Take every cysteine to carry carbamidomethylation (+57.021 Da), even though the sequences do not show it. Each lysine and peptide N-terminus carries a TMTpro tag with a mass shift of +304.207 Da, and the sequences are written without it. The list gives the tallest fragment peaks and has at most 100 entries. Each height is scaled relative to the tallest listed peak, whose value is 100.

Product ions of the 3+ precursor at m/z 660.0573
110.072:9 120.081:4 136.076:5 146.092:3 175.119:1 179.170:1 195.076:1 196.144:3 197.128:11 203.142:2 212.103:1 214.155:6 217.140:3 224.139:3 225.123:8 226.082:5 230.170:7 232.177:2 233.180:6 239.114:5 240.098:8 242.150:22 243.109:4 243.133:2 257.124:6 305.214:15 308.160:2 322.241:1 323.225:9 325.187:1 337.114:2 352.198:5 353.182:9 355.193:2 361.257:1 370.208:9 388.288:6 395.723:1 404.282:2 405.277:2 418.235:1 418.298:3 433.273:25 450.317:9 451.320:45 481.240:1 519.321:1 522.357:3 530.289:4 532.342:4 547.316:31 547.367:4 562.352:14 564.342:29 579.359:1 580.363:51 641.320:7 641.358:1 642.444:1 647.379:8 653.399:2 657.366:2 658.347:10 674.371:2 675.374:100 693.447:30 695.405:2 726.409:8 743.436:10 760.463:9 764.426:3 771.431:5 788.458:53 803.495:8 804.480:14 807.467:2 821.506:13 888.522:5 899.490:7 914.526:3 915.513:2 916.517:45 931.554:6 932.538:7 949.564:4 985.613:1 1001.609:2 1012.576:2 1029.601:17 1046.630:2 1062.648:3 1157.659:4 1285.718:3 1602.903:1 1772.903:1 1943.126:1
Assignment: QNQLQLQQLEK - very high
PTMs: only the fixed ones
Calculated monoisotopic mass: 1977.1504 Da
Precursor mass error: -0.2 ppm
Bond coverage: 10 of 10
Taxon: Python bivittatus
Residues whose order the peaks leave open: none
Peak annotations: 451.320 [y1]; 580.363 [y2]; 693.447 [y3]; 821.506 [y4]; 949.564 [y5]; 1062.648 [y6]; 433.273 [b1]; 547.316 [b2]; 675.374 [b3]; 788.458 [b4]; 916.517 [b5]; 1029.601 [b6]; 1157.659 [b7]; 1285.718 [b8]; 562.352 [y2-18]; 803.495 [y4-18]; 804.480 [y4-17]; 931.554 [y5-18]; 932.538 [y5-17]; 530.289 [b2-17]; 657.366 [b3-18]; 658.347 [b3-17]; 771.431 [b4-17]; 899.490 [b5-17]; 1012.576 [b6-17]; 405.277 [a1]; 519.321 [a2]; 647.379 [a3]; 760.463 [a4]; 888.522 [a5]; 1001.609 [a6]; 214.155 [QL-28 internal]; 225.123 [LE-18 internal]; 242.150 [QL internal]; 243.109 [NQ internal]; 243.133 [LE internal]; 257.124 [QQ internal]; 370.208 [QLQ internal]; 305.214 [whole tag]

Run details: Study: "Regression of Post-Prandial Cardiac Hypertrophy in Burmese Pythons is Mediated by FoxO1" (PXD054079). Sample from Python bivittatus. Sample details: material: heart ventricle tissue; mixed: pooled feeding timepoints (TMT multiplex). The peptides come from proteins digested with trypsin. Instrument for these spectra: Q Exactive HF-X. Processing: isotope clusters collapsed and converted to charge 1; other peaks left as measured.